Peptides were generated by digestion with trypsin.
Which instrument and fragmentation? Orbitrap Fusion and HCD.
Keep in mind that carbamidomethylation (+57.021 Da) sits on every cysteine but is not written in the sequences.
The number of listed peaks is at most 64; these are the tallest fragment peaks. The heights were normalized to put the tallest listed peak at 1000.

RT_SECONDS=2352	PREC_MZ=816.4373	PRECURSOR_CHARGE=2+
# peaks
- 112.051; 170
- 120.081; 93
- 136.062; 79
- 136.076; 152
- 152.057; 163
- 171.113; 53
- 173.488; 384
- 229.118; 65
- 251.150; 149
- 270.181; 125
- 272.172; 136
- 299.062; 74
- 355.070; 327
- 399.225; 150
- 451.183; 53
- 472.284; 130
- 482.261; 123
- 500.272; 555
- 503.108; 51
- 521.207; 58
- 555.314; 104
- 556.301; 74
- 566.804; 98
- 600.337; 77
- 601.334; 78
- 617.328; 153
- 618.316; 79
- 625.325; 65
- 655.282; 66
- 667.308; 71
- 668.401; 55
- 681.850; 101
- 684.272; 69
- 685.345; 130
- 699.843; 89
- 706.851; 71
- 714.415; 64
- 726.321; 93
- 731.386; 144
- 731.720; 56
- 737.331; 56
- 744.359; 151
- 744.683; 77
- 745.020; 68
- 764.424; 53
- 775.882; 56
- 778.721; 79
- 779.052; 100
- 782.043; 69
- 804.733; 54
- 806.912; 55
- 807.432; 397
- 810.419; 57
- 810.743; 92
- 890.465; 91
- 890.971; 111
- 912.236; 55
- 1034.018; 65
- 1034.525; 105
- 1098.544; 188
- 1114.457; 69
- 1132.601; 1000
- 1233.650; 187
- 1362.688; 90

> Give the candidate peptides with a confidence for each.
1) GLVETPTGYIESLPR - 99%

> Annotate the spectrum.
y2 = 272.172, y4 = 472.284, y5 = 601.334, y6 = 714.415, y10 = 1132.601, y10(2+) = 566.804, y11 = 1233.650, y11(2+) = 617.328, y12 = 1362.688, y12(2+) = 681.850, y13(2+) = 731.386, b2 = 171.113, b3 = 270.181, b4 = 399.225, b5 = 500.272, b5-H2O = 482.261, parent-H2O(2+) = 807.432, int(VE) = 229.118, imm(Y) = 136.076

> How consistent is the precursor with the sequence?
The calculated value is m/z 816.4356, and the resulting error is +2.1 ppm.

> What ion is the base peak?
The peak at m/z 1132.601 belongs to y10, i.e. the last 10 residues (PTGYIESLPR), charge 1+.

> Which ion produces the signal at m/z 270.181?
m/z 270.181 corresponds to b3, i.e. the first 3 residues (GLV), charge 1+.